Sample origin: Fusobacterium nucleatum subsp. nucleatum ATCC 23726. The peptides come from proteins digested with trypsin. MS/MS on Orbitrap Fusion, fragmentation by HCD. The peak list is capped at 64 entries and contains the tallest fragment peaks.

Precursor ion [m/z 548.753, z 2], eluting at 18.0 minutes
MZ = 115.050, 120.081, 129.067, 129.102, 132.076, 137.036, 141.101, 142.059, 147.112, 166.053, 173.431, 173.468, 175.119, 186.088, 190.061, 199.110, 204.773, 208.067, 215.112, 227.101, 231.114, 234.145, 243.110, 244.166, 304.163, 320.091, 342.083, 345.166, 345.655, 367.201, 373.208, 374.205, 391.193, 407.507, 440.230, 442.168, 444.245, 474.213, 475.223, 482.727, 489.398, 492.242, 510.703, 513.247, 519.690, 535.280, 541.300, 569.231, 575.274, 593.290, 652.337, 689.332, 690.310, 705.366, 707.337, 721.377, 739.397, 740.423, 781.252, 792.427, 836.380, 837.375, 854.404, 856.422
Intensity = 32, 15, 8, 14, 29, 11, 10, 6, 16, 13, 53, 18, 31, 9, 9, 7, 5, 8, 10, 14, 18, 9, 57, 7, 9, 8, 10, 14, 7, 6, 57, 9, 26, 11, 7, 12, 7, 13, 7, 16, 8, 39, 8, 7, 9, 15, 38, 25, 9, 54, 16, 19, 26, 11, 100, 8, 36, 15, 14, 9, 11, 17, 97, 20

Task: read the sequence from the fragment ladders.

Precursor record: m/z 548.753 | charge 2+ | neutral mass 1095.491 Da.

y ladder as read from the C-terminus, with water plus a proton (19.018) as the base:
y1 175.119: +156.101 = R
y2 304.163: +129.044 = E
y3 391.193: +87.030 = S
y4 492.242: +101.049 = T
y5 593.290: +101.048 = T
y6 707.337: +114.047 = N
y7 854.404: +147.067 = F
From the last y ion to the whole peptide (MH+): 242.09 = perhaps N + Q (order unknown)

b ladder (N-terminus first), start = proton (1.007):
b 115.050: +114.043 = a gap consistent with N, or G + G
b 243.110: +128.060 = Q

Combined: (114.043 Da)QFNTTSER. These steps give only the mass of each gap.

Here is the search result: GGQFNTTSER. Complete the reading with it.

- GG: calculated 114.043, observed 114.043
Total: 1095.495 Da calculated, 1095.491 Da from the precursor.

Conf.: very high
Peak assignments: 707.34 [y6], 854.40 [y7], 243.11 [b3], 593.29 [y5], 492.24 [y4], 115.05 [b2], 175.12 [y1], 690.31 [y6-NH3], 391.19 [y3], 689.33 [y6-H2O], 837.38 [y7-NH3], 482.73 [y8-H2O 2+], 120.08 [immonium F], 345.17 [y6-H2O 2+], 836.38 [y7-H2O], 215.11 [a3], 304.16 [y2], 186.09 [int GQ], 575.27 [y5-H2O], 345.66 [y6-NH3 2+], 475.22 [y4-NH3]